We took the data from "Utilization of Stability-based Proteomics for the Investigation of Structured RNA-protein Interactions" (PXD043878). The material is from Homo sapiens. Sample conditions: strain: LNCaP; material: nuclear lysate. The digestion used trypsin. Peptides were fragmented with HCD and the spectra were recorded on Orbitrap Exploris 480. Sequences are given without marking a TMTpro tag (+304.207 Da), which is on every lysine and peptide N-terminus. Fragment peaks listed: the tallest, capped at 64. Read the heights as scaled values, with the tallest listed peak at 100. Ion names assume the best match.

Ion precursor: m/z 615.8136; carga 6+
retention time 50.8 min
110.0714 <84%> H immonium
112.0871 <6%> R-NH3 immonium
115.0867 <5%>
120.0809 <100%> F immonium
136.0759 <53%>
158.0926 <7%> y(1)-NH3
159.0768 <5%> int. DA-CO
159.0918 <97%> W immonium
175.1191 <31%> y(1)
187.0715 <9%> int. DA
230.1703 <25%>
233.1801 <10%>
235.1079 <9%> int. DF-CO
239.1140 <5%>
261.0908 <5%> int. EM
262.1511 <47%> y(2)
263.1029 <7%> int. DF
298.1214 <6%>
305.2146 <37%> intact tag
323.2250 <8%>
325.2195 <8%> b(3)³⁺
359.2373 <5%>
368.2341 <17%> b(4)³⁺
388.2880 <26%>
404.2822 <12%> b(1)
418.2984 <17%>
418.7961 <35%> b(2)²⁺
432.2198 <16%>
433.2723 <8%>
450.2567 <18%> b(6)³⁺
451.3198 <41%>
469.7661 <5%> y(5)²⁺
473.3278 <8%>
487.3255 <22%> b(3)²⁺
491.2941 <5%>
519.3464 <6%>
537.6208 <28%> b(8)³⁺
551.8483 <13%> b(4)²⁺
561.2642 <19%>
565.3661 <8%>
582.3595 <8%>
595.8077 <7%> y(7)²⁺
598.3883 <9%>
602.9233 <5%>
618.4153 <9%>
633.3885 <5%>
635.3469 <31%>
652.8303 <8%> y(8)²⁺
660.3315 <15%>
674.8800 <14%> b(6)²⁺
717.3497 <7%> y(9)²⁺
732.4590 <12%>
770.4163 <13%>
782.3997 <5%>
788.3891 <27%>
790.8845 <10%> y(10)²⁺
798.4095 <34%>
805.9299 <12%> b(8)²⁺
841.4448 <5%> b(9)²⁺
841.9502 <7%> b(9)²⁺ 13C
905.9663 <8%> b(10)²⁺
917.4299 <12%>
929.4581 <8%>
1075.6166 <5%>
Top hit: VKHEMDFDAEWLFENHDEKDSR
Confidence: high
Could also be: none
Modified residues: only the fixed ones
Monoisotopic mass: 3688.8402 Da
Precursor error: -0.6 ppm
Matched intensity: 59%
From protein: Activity-dependent neuroprotector homeobox protein (ADNP, Q9H2P0)